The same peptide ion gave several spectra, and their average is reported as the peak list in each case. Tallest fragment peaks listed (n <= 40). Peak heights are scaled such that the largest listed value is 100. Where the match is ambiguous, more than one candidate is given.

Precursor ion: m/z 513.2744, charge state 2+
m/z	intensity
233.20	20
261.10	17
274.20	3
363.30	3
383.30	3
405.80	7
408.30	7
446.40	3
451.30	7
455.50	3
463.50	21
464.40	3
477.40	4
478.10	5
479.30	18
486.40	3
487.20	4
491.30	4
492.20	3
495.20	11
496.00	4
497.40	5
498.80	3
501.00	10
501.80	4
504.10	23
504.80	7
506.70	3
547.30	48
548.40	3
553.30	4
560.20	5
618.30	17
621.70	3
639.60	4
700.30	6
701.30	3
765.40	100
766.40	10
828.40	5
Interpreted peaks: 363.30 = y3 +TSR, 547.30 = y5 +PS, 274.20 = y5^2, 618.30 = y6 +A, 765.40 = y7 +F, 383.30 = y7^2, 261.10 = b2 +FI, 408.30 = b3 +F, 479.30 = b4 +A, 233.20 = a2, 451.30 = a4, 504.10 = p-18^2, 766.40 = y7 M+1
Best match: FIFAPSTSR - almost certain
Mods: none
Elemental formula: C48H72N12O13
Explained intensity: 67%
From protein: Uncharacterized protein C4F10.09c (SPAC4F10.09c, O36021)
Residues: 274-282
Organism: Schizosaccharomyces pombe
Residues whose order the peaks leave open: F1-I2, P5-S6, T7-R9

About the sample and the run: The material is from Schizosaccharomyces pombe. Fragmentation | CID. Fragment tolerance: 0.5 m/z.